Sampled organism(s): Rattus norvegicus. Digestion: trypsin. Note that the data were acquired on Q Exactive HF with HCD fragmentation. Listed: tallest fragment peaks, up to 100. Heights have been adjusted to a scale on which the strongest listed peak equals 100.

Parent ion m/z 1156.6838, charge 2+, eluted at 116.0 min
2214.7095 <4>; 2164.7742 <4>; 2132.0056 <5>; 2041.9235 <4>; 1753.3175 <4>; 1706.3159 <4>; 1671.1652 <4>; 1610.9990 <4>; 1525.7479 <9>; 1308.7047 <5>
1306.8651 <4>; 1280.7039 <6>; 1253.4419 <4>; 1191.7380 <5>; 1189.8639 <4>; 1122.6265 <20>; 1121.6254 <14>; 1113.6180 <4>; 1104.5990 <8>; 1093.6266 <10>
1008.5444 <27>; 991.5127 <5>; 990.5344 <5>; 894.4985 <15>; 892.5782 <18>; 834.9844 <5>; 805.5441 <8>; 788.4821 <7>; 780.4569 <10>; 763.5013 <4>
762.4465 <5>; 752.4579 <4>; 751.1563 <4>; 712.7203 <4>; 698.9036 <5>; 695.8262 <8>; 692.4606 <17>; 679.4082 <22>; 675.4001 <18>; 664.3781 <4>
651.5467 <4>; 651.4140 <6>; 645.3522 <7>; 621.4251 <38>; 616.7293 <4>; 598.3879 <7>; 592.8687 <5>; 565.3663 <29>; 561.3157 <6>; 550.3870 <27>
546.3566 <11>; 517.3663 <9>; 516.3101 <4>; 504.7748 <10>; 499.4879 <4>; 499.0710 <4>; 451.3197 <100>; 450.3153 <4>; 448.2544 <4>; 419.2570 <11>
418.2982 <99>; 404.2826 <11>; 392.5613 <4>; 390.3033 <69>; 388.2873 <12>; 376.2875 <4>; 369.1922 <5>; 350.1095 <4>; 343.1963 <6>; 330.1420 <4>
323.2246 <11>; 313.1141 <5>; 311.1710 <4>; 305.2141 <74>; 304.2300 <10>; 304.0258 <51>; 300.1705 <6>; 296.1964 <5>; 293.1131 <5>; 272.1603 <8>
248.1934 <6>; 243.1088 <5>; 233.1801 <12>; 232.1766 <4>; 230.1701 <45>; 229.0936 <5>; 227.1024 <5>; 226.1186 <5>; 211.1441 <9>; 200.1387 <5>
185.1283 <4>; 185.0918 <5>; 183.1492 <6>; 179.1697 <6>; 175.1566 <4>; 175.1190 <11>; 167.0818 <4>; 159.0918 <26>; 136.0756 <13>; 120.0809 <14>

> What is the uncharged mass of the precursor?
2311.353 Da, obtained as 2 × (m/z − 1.00728).

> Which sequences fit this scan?
(+304.21)-IFNTNNLWISLAAVK(+304.21) (prob. 99%)

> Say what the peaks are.
451.3197 [y(1)], 418.2982 [b(1)], 305.2141 [intact tag], 390.3033 [a(1)], 621.4251 [y(3)], 565.3663 [b(2)], 550.3870 [y(2)], 1008.5444 [b(6)], 159.0918 [imm. W], 679.4082 [b(3)], 1122.6265 [b(7) 13C], 892.5782 [y(6)], 692.4606 [y(4)], 894.4985 [b(5)], 1121.6254 [b(7)], 120.0809 [imm. F], 1093.6266 [a(7)], 780.4569 [b(4)], 805.5441 [y(5)], 272.1603 [int SLA], 1104.5990 [b(7)-NH3], 300.1705 [int LW], 651.4140 [a(3)], 343.1963 [int SLAA], 990.5344 [b(6)-H2O], 229.0936 [int NN], 991.5127 [b(6)-NH3], 762.4465 [b(4)-H2O], 1191.7380 [y(8)], 185.1283 [int LA], 752.4579 [a(4)], 330.1420 [int NTN]